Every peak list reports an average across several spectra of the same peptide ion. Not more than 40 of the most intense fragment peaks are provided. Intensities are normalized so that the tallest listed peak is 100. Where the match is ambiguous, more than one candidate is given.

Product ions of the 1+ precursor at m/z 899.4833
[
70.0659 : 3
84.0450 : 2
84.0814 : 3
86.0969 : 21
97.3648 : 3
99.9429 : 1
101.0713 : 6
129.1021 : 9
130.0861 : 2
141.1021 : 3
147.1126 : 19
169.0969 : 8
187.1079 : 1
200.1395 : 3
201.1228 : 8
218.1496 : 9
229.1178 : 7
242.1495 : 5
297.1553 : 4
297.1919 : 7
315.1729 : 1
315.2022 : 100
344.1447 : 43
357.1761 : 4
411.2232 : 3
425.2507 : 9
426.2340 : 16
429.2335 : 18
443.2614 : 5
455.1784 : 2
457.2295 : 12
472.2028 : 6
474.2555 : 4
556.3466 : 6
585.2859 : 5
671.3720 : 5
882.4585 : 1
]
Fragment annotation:
Imm-P 70.07
Imm-Q-NH3 84.05
Imm-K-NH3 84.08
Imm-L/I 86.10
Imm-Q 101.07
y1-H2O 129.10
int PA-CO 141.10
y1 147.11
int PA 169.10
y2-H2O 200.14
a2 201.12
y2 218.15
b2 229.12
int IQ 242.15
int QPA 297.16
y3-H2O 297.19
y3 315.20
b3 344.14
int DIQ 357.18
y4-H2O 425.25
y4-NH3 426.23
a4 429.23
y4 443.26
b4 457.23
int DDIQ 472.20
y5 556.35
b5 585.29
y6 671.37
parent-NH3 882.46
Best hit: LDDIQPAK
Estimated probability: 0.99
Mods: none | Matched intensity: 95% | From protein: Periplasmic chaperone PpiD (ppiD, P0ADY1) | Residues whose order the peaks leave open: L1-D2

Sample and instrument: The origin of the sample is Escherichia coli. Tandem mass spectra were obtained by HCD.